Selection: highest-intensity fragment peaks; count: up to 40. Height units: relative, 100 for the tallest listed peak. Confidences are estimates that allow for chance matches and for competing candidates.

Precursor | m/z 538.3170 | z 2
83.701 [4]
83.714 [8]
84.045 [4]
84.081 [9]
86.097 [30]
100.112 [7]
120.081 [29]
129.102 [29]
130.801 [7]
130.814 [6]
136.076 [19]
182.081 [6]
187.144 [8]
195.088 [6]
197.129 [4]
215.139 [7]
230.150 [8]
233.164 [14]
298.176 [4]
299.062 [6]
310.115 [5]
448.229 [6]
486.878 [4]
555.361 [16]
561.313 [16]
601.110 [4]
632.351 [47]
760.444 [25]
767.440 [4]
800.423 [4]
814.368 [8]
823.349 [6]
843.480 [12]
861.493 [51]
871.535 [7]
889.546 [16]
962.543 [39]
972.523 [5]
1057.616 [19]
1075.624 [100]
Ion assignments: 1075.62 [precursor], 861.49 [y7], 632.35 [y5], 962.54 [y8], 86.10 [imm. L/I], 760.44 [y6], 561.31 [y4], 843.48 [y7-H2O], 84.08 [imm. K-NH3], 230.15 [internal-TK], 187.14 [a2], 871.54 [b8], 215.14 [b2], 448.23 [y3], 298.18 [b3-H2O], 197.13 [b2-H2O]
Peptide matches:
#1 ITTKAISRW - confident
Mods: none; Formula: C49H82N14O13; Precursor error: +0.8 ppm; Cleavages seen: 7 of 8; Species: Homo sapiens; Residues the ladder does not order: S7-R8

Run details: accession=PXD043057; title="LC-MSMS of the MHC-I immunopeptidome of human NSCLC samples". Origin (species): Homo sapiens. Conditions of this sample: material: lung tumor tissue; clinical group: non-small cell lung carcinoma; extract: MHC class I immunoprecipitation (W6/32), eluted peptides. Undigested sample; no protease applied. Recorded on orbitrap.